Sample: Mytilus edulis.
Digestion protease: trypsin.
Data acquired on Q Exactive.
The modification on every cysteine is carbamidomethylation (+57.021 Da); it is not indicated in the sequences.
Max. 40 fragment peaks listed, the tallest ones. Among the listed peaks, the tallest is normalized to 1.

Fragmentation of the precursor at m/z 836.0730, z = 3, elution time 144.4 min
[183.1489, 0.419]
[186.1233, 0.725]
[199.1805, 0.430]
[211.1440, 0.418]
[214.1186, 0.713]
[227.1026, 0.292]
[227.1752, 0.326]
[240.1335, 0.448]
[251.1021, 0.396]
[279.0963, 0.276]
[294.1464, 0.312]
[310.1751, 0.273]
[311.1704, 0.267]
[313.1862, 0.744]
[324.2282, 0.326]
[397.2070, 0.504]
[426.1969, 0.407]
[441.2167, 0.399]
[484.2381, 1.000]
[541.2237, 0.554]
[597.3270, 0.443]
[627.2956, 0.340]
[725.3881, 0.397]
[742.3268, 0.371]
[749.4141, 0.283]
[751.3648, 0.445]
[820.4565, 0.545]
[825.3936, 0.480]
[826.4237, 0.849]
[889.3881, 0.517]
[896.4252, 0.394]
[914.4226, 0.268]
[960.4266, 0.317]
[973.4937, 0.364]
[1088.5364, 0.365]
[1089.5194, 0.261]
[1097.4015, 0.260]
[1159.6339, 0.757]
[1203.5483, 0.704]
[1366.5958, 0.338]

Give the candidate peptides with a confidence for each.
ILPLPAAADDYYDDFTQISSYK
Match probability: 99%

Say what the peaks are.
a2	199.1805
internal-AAA	214.1186
b2	227.1752
internal-PAA	240.1335
y2	310.1751
internal-PAAA	311.1704
b3	324.2282
y3	397.2070
internal-PAAAD	426.1969
y4	484.2381
internal-PAAADD	541.2237
y5	597.3270
y6	725.3881
y7	826.4237
y8	973.4937
y9	1088.5364
y10	1203.5483
y11	1366.5958

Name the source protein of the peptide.
Adenosine kinase (MEDL_45306, A0A8S3TLZ7), residues 455 to 476; it is shared, with other genes numbering 1.